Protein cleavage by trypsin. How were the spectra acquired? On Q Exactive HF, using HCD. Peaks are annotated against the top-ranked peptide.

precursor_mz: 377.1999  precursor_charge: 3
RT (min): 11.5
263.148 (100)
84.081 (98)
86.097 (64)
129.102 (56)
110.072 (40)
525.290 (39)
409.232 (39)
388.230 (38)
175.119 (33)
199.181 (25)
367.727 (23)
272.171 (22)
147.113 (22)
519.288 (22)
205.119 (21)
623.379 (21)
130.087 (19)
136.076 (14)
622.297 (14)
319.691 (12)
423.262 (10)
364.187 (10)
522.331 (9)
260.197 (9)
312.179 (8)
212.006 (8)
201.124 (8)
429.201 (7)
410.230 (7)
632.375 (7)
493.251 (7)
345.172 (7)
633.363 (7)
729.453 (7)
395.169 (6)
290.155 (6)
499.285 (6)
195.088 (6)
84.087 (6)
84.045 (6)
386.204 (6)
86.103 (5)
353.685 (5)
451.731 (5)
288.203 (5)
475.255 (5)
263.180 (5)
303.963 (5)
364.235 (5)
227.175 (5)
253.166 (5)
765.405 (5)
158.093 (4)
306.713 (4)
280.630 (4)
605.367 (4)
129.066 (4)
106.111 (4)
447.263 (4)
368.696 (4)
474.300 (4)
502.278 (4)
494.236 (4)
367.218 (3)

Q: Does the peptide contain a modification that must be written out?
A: No, none.

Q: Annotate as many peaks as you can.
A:
84.05: imm E-18
110.07: imm H
129.07: b2
158.09: y1-17
175.12: y1
205.12: y3^2
312.18: y2
409.23: y3
451.73: y8^2
493.25: b6
622.30: b7
765.41: y7

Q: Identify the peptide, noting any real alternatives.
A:
* GAVHGAEVPHR, probability 99%